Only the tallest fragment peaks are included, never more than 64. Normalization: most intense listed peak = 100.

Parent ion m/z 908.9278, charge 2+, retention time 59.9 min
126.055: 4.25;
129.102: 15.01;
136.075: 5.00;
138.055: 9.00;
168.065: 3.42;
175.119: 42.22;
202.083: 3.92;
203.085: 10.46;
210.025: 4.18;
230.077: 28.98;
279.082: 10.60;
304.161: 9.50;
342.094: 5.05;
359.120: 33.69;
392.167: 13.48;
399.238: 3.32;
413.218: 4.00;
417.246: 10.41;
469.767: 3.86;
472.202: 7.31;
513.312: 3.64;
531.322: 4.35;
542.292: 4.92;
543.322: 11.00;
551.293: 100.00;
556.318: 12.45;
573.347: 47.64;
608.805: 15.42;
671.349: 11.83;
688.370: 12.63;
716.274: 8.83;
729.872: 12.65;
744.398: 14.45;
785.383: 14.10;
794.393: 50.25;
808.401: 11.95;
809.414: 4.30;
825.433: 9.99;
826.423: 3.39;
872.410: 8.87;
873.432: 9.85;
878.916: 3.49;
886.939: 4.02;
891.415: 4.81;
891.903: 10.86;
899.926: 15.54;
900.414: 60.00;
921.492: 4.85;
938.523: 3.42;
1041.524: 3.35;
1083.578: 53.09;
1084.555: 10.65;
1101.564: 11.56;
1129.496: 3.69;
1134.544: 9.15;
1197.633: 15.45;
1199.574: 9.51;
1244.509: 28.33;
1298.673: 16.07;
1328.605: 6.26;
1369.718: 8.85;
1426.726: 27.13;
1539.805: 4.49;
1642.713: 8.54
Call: NDELEDYLHDIRER, probability 99%
Molecular formula: C76H117N23O29
Theoretical neutral mass: 1815.8388 Da
Explained intensity: 73%
Cleavages seen: 11 of 13
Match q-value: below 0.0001
From protein: Myosin motor domain-containing protein (DPMN_026642, A0A9D4RDQ0)
Protein positions: 810-823
Taxon: Dreissena polymorpha
Measured neutral mass: 1815.841 Da
Order taken from the database: N1-D2, I11-R12
Assignments: y1 175.119, y2 304.161, y4 573.347, y5 688.370, y6 825.433, y7 938.523, y7^2 469.767, y8 1101.564, y8^2 551.293, y9^2 608.805, y11^2 729.872, y12^2 794.393, b2 230.077, b3 359.120, b4 472.202, b6 716.274, b9 1129.496, b10 1244.509, b13 1642.713, y4-NH3 556.318, y5-NH3 671.349, y6-NH3 808.401, y7-NH3 921.492, y8-H2O 1083.578, y8-NH3 1084.555, y8-H2O^2 542.292, y9-NH3 1199.574, y10-NH3 1328.605, y12-H2O^2 785.383, b3-NH3 342.094, a2 202.083, precursor-H2O^2 899.926, precursor-NH3^2 900.414, internal IRE 399.238, imm(Y) 136.075
Further peaks fit a co-eluting peptide: M[Oxidation]MLGATNPLESNPGTIR (2+), giving b2 279.082, b3 392.167, y5 543.322, y7 744.398, y12 1298.673, y14 1426.726, y15 1539.805

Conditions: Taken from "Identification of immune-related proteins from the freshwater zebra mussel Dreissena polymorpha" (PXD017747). The sample comes from Dreissena polymorpha. The proteins were cleaved with trypsin. Instrument of acquisition: Q Exactive HF.